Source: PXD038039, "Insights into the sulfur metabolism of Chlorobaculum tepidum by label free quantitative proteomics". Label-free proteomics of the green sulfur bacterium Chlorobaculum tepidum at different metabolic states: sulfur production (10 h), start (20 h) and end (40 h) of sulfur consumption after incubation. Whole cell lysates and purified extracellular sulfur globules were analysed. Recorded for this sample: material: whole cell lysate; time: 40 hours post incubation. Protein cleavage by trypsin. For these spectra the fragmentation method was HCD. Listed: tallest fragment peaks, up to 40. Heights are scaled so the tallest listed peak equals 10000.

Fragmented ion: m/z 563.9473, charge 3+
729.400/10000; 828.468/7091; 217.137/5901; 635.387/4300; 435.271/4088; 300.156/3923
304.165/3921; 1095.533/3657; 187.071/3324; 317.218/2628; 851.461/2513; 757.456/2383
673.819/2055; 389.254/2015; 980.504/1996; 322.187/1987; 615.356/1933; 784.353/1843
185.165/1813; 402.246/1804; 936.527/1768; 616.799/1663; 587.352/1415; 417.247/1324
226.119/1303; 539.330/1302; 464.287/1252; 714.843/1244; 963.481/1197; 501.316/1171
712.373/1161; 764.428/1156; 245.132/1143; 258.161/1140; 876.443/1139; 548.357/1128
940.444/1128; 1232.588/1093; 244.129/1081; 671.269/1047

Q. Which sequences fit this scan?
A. {"MLVNHDESESLLFR": "99%"}

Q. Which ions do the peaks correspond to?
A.
217.14: a2
245.13: b2
322.19: y2
435.27: y3
548.36: y4
616.80: y10 2+
635.39: y5
673.82: y11 2+
714.84: y12-NH3 2+
764.43: y6
851.46: y7
963.48: y8-NH3
980.50: y8
1095.53: y9
1232.59: y10

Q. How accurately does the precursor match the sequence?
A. A theoretical m/z of 563.9470 puts the error at +0.5 ppm.

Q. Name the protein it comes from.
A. GMP synthase [glutamine-hydrolyzing] (guaA, Q8KFZ5), residues 111 to 124.

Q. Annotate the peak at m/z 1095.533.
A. The peak at m/z 1095.533 is y9: the last 9 residues (DESESLLFR), charge 1+.